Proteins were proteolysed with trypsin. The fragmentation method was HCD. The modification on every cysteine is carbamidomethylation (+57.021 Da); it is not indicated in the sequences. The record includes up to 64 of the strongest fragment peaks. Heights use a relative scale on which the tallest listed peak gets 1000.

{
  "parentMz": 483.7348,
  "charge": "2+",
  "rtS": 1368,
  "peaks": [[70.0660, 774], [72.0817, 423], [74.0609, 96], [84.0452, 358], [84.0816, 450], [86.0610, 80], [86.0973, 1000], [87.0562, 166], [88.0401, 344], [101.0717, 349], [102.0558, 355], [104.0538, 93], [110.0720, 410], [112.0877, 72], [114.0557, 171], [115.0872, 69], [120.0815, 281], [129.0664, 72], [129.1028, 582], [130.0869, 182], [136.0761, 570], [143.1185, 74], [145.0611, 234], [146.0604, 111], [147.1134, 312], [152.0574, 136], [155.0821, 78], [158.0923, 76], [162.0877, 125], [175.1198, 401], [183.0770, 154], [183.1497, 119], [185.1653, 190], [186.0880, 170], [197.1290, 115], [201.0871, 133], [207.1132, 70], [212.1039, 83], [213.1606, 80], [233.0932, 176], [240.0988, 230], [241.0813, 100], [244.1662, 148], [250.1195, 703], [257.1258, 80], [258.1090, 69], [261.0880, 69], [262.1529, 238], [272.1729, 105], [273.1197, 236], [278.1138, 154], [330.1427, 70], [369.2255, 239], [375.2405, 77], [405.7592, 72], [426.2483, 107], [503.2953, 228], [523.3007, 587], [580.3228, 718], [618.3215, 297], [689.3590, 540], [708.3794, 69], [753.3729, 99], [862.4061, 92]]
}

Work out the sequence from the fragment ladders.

The precursor at m/z 483.7348 with charge 2+ has a neutral mass of 965.455 Da.

We read the y series from the C-terminus, starting from water plus a proton (19.018):
y1 175.1198: +156.1020 = R
y2 262.1529: +87.0331 = S
y3 375.2405: +113.0876 = L/I
y4 503.2953: +128.0548 = Q
y5 618.3215: +115.0262 = D
y6 689.3590: +71.0375 = A
From the last y ion up to MH+: 277.10 = a gap, perhaps N + Y

What the steps support is (277.10 Da)ADQLSR; they leave the rest open. L stands for leucine or isoleucine, which have the same mass.

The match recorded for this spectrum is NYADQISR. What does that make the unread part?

- NY: calculated 277.106, observed 277.10
Total: 965.457 Da calculated, 965.455 Da from the precursor.

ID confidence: 99%
Identified fragments: 86.0973 imm(L/I), 250.1195 a2, 136.0761 imm(Y), 689.3590 y6, 175.1198 y1, 84.0452 imm(Q-NH3), 101.0717 imm(Q), 88.0401 imm(D), 618.3215 y5, 262.1529 y2, 503.2953 y4, 87.0562 a1, 278.1138 b2, 375.2405 y3, 158.0923 y1-NH3, 112.0877 imm(R-NH3), 261.0880 b2-NH3